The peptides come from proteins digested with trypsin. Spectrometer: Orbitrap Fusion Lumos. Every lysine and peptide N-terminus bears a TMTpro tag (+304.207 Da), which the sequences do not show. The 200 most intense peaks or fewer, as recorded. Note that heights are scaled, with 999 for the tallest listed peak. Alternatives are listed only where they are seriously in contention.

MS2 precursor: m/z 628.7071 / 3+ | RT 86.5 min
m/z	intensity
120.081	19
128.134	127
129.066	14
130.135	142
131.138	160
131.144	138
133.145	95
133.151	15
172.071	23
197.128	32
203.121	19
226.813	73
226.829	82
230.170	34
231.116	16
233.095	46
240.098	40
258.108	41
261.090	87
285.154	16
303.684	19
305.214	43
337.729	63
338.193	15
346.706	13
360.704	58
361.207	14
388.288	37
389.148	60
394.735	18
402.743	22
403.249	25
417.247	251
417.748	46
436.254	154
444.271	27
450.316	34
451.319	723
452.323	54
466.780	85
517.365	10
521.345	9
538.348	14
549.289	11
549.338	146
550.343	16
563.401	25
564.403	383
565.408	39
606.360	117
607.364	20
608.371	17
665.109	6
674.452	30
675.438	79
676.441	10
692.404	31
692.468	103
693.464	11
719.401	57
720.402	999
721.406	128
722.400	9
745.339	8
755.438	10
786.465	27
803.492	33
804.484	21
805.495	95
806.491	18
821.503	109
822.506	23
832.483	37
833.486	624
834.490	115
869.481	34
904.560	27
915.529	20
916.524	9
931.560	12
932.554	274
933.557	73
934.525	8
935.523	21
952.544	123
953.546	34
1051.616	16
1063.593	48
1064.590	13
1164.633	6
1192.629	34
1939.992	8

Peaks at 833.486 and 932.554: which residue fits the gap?
The residue mass of valine (V) is 99.068, which matches the gap of 99.068.

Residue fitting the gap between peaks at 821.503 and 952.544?
The spacing comes out at 131.041. That corresponds to methionine (M), residue mass 131.040.

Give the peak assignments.
451.319 y1 +K
564.403 y2 +L
692.468 y3 +Q
821.503 y4 +E
952.544 y5 +M
1051.616 y6 +V
436.254 b1 +M
549.338 b2 +I
606.360 b3 +G
720.402 b4 +N
833.486 b5 +L
932.554 b6 +V
1063.593 b7 +M
1192.629 b8 +E
674.452 y3-18
675.438 y3-17
803.492 y4-18
804.484 y4-17
402.743 y4-17(2+)
935.523 y5-17
915.529 b6-17
521.345 a2
692.404 a4
805.495 a5
904.560 a6
172.071 int(GN)
203.121 int(VM-28)
231.116 int(VM)
233.095 int(ME-28)
240.098 int(EQ-18)
258.108 int(EQ)
261.090 int(ME)
285.154 int(IGN)
389.148 int(MEQ)
305.214 tag ion
128.134 reporter
130.135 reporter
131.138 reporter
131.144 reporter
133.145 reporter
133.151 reporter
452.323 y1 13C
550.343 b2 13C
565.408 y2 13C
607.364 b3 13C
608.371 b3 13C2
676.441 y3-17 13C
721.406 b4 13C
822.506 y4 13C
834.490 b5 13C
933.557 b6 13C
953.546 y5 13C
1064.590 b7 13C

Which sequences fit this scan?
MIGNLVMEQLK
Confidence: 0.90
Other candidates: -

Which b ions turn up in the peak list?
b1, b2, b3, b4, b5, b6, b7 and b8.

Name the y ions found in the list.
y1, y2, y3, y4, y5 and y6.

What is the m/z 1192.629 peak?
For m/z 1192.629, the assignment is b8: the first 8 residues (MIGNLVME), charge 1+.